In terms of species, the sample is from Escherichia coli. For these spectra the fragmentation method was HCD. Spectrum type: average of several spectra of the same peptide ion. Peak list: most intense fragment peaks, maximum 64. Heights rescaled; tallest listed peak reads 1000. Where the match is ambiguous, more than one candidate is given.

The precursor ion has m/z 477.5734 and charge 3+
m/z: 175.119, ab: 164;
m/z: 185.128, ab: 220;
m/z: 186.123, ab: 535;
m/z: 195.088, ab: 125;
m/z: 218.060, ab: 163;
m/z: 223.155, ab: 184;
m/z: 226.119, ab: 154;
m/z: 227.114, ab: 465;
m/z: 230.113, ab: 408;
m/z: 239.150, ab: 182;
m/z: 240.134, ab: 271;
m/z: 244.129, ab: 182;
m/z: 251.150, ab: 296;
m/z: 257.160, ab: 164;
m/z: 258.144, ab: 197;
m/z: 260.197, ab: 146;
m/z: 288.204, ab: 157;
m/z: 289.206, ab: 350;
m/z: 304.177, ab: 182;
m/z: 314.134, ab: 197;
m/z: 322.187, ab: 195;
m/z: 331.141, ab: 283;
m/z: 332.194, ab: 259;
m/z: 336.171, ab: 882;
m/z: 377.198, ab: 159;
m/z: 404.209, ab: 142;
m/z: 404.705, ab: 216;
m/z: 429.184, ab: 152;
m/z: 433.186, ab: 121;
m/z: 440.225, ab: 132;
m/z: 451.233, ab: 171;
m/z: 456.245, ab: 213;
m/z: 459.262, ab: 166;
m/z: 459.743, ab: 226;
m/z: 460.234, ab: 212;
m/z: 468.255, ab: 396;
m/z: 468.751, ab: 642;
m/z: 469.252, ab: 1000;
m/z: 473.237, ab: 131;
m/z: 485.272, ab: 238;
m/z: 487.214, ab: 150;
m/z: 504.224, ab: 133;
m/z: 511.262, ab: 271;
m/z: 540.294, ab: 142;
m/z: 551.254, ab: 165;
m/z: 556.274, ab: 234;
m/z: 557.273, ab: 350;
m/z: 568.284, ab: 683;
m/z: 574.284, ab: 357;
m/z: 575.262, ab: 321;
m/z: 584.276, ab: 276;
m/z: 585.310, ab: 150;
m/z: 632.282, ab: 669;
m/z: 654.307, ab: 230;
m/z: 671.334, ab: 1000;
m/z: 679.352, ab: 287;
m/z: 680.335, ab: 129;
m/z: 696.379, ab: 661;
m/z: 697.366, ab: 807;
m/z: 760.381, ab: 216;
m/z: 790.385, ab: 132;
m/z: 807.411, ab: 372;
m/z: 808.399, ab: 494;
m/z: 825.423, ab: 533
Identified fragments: 671.334 -> y6, 336.171 -> y6²⁺, 568.284 -> b6-CH4SO, 632.282 -> b6, 696.379 -> b7-CH4SO, 230.113 -> y2, 574.284 -> y5, 575.262 -> b5, 511.262 -> b5-CH4SO, 556.274 -> y5-H2O, 654.307 -> y6-NH3, 760.381 -> b7, 456.245 -> precursor-CH4SO³⁺, 314.134 -> internal PTD, 257.160 -> internal AGK, 504.224 -> b4, 440.225 -> b4-CH4SO, 473.237 -> y4, 433.186 -> b3
Sequences that fit: {"RM[Oxidation]EAAGKPTDKPN": "99%"}
Modified residues: oxidation on M2; Explained intensity: 36%; Order not fixed by the main ion series: R1-E3, D10-K11, P12-N13